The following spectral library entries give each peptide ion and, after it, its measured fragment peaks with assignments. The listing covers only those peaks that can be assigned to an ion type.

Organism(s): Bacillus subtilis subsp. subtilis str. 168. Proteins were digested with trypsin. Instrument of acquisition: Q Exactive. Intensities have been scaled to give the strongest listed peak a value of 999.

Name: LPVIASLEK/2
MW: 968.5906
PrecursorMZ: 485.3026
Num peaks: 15
129.102 272 y1-H2O
130.087 163 y1-NH3
147.113 255 y1
183.150 341 a2
211.143 259 b2
258.145 75 y2-H2O
276.156 129 y2
310.213 199 b3
381.250 70 internal-PVIA
428.760 107 y8(2+)
476.271 138 y4
547.310 360 y5
660.394 999 y6
759.462 523 y7
856.516 233 y8
Match confidence: 99%

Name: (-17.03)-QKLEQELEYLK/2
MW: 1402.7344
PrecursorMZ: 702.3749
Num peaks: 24
102.055 72 Imm-E
129.102 999 y1-H2O
130.087 420 y1-NH3
136.076 359 Imm-Y
147.113 604 y1
215.141 72 internal-LE-CO
222.124 177 b2-H2O
240.135 649 b2
243.135 117 internal-LE
258.110 62 internal-EQ
260.196 206 y2
325.224 60 a3
335.206 264 b3-H2O
353.218 372 b3
423.262 208 y3
464.250 61 b4-H2O
482.260 83 b4
552.301 110 y4
665.383 111 y5
794.428 146 y6
852.441 57 b7
922.484 213 y7
1051.525 375 y8
1164.617 103 y9
Match confidence: 99%